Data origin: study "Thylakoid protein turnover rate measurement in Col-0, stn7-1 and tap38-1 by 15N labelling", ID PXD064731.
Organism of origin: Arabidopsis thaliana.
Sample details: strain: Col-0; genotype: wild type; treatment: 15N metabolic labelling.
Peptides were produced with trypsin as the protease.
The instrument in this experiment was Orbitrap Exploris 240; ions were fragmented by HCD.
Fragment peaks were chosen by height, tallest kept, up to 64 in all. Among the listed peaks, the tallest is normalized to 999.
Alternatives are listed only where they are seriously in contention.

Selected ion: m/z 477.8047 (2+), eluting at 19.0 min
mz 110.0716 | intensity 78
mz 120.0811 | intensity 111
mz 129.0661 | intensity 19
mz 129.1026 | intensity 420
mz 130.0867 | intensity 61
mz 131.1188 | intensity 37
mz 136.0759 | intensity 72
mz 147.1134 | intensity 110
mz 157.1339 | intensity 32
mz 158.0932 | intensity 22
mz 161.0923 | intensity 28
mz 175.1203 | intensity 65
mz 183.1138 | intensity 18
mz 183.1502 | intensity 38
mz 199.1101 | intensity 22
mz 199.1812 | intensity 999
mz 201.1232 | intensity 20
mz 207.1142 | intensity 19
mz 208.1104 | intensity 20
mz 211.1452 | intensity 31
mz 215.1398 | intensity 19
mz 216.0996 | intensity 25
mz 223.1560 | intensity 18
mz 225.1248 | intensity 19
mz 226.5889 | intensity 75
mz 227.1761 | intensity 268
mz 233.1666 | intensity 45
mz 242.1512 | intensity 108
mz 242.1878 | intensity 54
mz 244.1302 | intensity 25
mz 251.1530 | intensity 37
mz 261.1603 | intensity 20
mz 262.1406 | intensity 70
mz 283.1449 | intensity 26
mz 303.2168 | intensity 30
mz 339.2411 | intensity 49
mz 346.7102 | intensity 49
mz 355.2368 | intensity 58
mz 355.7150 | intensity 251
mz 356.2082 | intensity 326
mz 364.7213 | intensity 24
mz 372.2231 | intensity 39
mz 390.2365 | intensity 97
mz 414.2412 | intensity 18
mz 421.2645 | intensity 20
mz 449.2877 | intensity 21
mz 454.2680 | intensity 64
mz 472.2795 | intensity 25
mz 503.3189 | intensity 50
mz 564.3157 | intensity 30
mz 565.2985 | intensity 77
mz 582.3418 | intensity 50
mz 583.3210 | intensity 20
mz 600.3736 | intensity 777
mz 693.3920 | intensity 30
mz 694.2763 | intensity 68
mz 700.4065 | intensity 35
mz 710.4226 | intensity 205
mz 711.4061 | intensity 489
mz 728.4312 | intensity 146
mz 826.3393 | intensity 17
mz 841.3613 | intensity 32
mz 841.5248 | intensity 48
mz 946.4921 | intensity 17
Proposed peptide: LIQPLKDK
Confidence in the match: 99%
Formula: C44H79N11O12
Precursor mass error: +4.1 ppm
Explained intensity: 78%
Bond coverage: 7 of 7
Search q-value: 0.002
Precursor neutral mass: 953.595 Da
Order not fixed by the main ion series: none
Peak identities: {"129.1026": "y1-H2O", "130.0867": "y1-NH3", "147.1134": "y1", "183.1502": "int PL-CO", "199.1812": "a2", "211.1452": "int PL", "227.1761": "b2", "242.1512": "int IQ", "242.1878": "int LK", "244.1302": "y2-H2O", "262.1406": "y2", "339.2411": "int PLK", "355.2368": "b3", "355.7150": "y6-H2O++", "356.2082": "y6-NH3++", "364.7213": "y6++", "372.2231": "y3-H2O", "390.2365": "y3", "421.2645": "y7++", "454.2680": "int PLKD", "503.3189": "y4", "600.3736": "y5", "710.4226": "y6-H2O", "711.4061": "y6-NH3", "728.4312": "y6", "841.5248": "y7"}